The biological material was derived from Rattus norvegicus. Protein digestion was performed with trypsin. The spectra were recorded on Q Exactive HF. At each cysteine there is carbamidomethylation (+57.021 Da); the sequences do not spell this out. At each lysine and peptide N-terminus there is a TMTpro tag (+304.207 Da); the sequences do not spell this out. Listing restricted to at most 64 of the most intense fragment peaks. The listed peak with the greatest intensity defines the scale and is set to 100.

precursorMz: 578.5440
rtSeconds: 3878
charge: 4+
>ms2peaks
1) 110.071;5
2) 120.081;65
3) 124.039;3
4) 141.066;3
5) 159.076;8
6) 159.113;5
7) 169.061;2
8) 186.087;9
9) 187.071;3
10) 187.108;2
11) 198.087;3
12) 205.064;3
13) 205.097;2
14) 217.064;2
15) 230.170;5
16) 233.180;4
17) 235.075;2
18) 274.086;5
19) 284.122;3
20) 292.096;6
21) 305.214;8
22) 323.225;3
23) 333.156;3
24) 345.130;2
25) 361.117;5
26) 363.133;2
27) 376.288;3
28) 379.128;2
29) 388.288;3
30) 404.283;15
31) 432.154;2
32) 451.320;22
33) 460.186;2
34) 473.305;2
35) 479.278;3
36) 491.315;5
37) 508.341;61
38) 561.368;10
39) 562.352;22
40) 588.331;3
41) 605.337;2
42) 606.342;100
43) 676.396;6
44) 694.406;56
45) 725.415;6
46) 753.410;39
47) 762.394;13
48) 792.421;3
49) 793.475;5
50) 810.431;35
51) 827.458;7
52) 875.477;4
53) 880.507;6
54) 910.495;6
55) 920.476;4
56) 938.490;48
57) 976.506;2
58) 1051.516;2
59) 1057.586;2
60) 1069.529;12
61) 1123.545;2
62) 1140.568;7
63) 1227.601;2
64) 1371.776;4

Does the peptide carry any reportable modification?
Yes, oxidation on M11.

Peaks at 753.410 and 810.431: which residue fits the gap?
It works out to 57.021, which fits glycine (G) (residue mass 57.021).

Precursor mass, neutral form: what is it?
From (m/z − 1.00728) × 4 we get 2310.147 Da.

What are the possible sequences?
VSDFGQMASGM(ox)SVDAGK
Confidence: 0.99

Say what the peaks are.
120.081: immonium F
141.066: internal AS-H2O
159.076: internal AS
159.113: internal SV-CO
186.087: internal GQ
187.071: internal DA
187.108: internal SV
205.064: internal GM(ox)
205.097: internal FG
217.064: internal M(ox)S-H2O
235.075: internal M(ox)S
274.086: internal SGM(ox)-H2O
292.096: internal SGM(ox)
305.214: whole tag
333.156: internal FGQ
363.133: internal ASGM(ox)
376.288: a(1)
379.128: internal SGM(ox)S
404.283: b(1)
451.320: y(1)
473.305: b(2)-H2O
491.315: b(2)
508.341: y(2)
561.368: y(3)-H2O
562.352: y(3)-NH3
588.331: b(3)-H2O
606.342: b(3)
676.396: y(4)-H2O
694.406: y(4)
725.415: a(4)
753.410: b(4)
792.421: b(5)-H2O
793.475: y(5)
810.431: b(5)
880.507: y(6)
910.495: a(6)
920.476: b(6)-H2O
938.490: b(6)
1051.516: b(7)-H2O
1069.529: b(7)
1123.545: b(8)-NH3
1140.568: b(8)
1227.601: b(9)